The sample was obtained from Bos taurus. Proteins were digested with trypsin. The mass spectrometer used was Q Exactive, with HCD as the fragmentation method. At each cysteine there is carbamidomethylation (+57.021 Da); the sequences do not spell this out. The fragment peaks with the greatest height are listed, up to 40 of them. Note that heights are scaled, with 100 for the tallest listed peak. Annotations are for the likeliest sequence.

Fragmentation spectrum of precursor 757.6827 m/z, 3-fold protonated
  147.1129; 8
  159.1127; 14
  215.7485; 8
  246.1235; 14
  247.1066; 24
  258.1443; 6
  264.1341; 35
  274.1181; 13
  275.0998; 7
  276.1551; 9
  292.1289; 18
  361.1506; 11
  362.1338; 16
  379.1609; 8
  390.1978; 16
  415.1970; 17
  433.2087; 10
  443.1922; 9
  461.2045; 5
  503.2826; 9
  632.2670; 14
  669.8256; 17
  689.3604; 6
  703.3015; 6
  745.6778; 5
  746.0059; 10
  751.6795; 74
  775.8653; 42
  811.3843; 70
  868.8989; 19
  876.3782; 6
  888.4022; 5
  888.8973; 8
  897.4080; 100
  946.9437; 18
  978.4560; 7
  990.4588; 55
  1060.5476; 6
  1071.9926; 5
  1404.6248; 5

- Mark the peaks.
  147.11: y1 +K
276.16: y2 +E
390.20: y3 +N
503.28: y4 +L
689.36: y5 +W
1060.55: y8 +RSQ
669.83: y10++ +YD
775.87: y12++ +PD
811.38: y13++ +A
868.90: y14++ +D
897.41: y15++ +G
946.94: y16++ +V
990.46: y17++ +S
1071.99: y18++ +Y
292.13: b2 +QY
379.16: b3 +S
258.14: y2-H2O
888.40: y15-H2O++
888.90: y15-NH3++
274.12: b2-H2O
275.10: b2-NH3
361.15: b3-H2O
362.13: b3-NH3
461.20: b4-NH3
632.27: b6-H2O
703.30: b7-H2O
264.13: a2
751.68: precursor-H2O+++

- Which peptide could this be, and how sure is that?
  1) QYSVGDAPDYDRSQWLNEK (near certain)

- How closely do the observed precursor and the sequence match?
  The theoretical m/z is 757.6819, which gives an error of +1.0 ppm.

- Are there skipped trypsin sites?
  The peptide has 1, after R12.

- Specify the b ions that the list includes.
  b2 and b3.